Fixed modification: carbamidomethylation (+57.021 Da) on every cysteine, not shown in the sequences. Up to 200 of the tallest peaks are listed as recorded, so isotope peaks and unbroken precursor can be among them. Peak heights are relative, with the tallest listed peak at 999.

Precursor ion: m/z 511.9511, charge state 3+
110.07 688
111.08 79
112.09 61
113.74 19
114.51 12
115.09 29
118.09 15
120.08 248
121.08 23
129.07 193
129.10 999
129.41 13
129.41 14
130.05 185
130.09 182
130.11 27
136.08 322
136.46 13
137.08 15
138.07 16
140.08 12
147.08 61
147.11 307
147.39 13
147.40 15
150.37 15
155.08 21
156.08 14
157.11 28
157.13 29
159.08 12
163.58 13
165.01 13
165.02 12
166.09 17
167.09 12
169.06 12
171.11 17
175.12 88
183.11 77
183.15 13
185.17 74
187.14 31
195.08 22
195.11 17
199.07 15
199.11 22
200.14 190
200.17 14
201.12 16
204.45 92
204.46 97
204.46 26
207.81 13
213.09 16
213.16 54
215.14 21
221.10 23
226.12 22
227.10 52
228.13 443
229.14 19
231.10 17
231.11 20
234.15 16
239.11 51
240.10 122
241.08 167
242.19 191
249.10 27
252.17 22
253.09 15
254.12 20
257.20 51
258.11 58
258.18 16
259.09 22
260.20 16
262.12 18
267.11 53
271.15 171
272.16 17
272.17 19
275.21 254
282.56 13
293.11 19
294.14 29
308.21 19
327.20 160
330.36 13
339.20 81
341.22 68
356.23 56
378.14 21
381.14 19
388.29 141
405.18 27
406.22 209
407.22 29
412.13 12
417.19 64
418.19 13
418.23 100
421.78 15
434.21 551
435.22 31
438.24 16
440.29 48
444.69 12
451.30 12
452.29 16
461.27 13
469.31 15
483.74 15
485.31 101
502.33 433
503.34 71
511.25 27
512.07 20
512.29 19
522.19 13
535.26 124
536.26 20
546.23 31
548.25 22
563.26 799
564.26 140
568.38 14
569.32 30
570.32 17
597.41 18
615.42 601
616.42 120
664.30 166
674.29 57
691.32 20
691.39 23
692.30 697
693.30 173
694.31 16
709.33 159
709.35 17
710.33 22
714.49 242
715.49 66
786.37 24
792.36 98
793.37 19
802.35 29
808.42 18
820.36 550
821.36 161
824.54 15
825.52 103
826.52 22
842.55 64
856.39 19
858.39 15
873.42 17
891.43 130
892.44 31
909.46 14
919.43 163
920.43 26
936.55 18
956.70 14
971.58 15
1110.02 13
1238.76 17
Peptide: RNYEEQVINLKK
Certainty: confident
Chemical formula: C67H112N20O21 | Calculated mass: 1532.8311 Da | Mass error: +0.2 ppm | Explained intensity: 73% | Cleavages seen: 10 of 11 | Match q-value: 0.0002
Marked peaks: R-17 immonium at 112.09, y1-18 at 129.10, y1-17 at 130.09, Y immonium at 136.08, Y immonium iso1 at 137.08, y1 at 147.11, VI-28 internal at 185.17, QV-28 internal at 200.14, VI internal at 213.16, QV internal at 228.13, QV internal iso1 at 229.14, EE-28 internal at 231.10, EQ-18 internal at 240.10, EE-18 internal at 241.08, LK internal at 242.19, b2-17 at 254.12, y2-18 at 257.20, EQ internal at 258.11, y2-17 at 258.18, EE internal at 259.09, b2 at 271.15, b2 iso1 at 272.16, y2 at 275.21, YE internal at 293.11, y5^2+ at 308.21, VIN internal at 327.20, QVI internal at 341.22, NLK internal at 356.23, y3 at 388.29, a3 at 406.22, a3 iso1 at 407.22, b3-17 at 417.19, b3-17 iso1 at 418.19, y7^2+ at 421.78, b3 at 434.21, b3 iso1 at 435.22, VINL internal at 440.29, INLK internal at 469.31, y4-17 at 485.31, y4 at 502.33, y4 iso1 at 503.34, a4 at 535.26, a4 iso1 at 536.26, b4-17 at 546.23, b4 at 563.26, b4 iso1 at 564.26, y5 at 615.42, y5 iso1 at 616.42, a5 at 664.30, b5-18 at 674.29, b5 at 692.30, b5 iso1 at 693.30, b5 iso2 at 694.31, y6 at 714.49, y6 iso1 at 715.49, a6 at 792.36, a6 iso1 at 793.37, b6-18 at 802.35, b6 at 820.36, b6 iso1 at 821.36, y7-17 at 825.52, y7-17 iso1 at 826.52, y7 at 842.55, a7 at 891.43, a7 iso1 at 892.44, b7 at 919.43, b7 iso1 at 920.43, y8 at 971.58

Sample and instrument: Proteins were cut into peptides with trypsin. The peptides were measured on Q Exactive.